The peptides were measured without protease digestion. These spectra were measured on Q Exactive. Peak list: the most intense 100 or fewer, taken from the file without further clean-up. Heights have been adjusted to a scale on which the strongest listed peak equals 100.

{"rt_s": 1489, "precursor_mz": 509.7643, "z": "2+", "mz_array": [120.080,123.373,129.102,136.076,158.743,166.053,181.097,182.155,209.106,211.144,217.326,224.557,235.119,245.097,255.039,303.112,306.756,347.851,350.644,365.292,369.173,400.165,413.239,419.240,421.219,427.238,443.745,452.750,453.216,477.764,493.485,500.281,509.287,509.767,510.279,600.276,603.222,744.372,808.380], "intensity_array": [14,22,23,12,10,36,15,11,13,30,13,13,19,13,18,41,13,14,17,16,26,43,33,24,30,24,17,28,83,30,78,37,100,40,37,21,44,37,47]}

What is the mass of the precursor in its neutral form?
1017.514 Da = 2 × (m/z − 1.00728).

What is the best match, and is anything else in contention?
LPAHLSPHM(+15.99) (99%)

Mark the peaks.
ion	m/z
y8^2	453.216
y7	808.380
y3	400.165
y2	303.112
y1	166.053
y8-CH4SO^2	421.219
parent-CH4SO^2	477.764
b2	211.144
y6^2	369.173
b4	419.240
b8^2	427.238
y5	600.276

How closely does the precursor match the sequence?
Compared with the calculated m/z (509.7606), the error amounts to +7.3 ppm.